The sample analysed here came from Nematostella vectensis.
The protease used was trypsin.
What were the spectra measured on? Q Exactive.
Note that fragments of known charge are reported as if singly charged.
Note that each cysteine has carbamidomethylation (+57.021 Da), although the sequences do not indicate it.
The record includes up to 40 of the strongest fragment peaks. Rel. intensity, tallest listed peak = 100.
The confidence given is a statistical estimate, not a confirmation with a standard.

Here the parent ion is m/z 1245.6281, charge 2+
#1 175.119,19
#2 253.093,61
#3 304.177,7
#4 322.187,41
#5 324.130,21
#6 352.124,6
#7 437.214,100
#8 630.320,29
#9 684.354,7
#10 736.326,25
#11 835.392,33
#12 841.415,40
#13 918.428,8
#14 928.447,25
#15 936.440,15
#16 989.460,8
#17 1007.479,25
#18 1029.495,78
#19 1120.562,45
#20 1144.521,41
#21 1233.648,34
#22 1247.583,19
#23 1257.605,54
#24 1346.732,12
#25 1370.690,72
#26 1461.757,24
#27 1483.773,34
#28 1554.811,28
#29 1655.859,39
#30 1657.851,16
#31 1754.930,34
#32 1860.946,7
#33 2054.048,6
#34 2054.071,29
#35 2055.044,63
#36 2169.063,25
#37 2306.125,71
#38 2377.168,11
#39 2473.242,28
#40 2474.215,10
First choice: IAHDPSDVTAIILDTSPNPGSVDR
Certainty: 99%
Alternatives: none
Modified residues: none; Elemental formula: C106H172N30O39; Bond coverage: 16 of 23; Organism: Nematostella vectensis; Precursor neutral mass: 2489.242 Da; Order not shown by the fragments: P5-D7, P17-N18, P19-D23
Matched peaks: 175.119 [y1], 630.320 [y6], 841.415 [y8], 928.447 [y9], 1029.495 [y10], 1144.521 [y11], 1257.605 [y12], 1370.690 [y13], 1483.773 [y14], 1554.811 [y15], 1655.859 [y16], 1754.930 [y17], 2054.048 [y20], 2169.063 [y21], 2306.125 [y22], 2377.168 [y23], 322.187 [b3], 437.214 [b4], 736.326 [b7], 835.392 [b8], 936.440 [b9], 1007.479 [b10], 1120.562 [b11], 1233.648 [b12], 1346.732 [b13], 1461.757 [b14], 1860.946 [b18], 304.177 [b3-18], 918.428 [b9-18], 989.460 [b10-18], 253.093 [int. HD], 324.130 [int. AHD]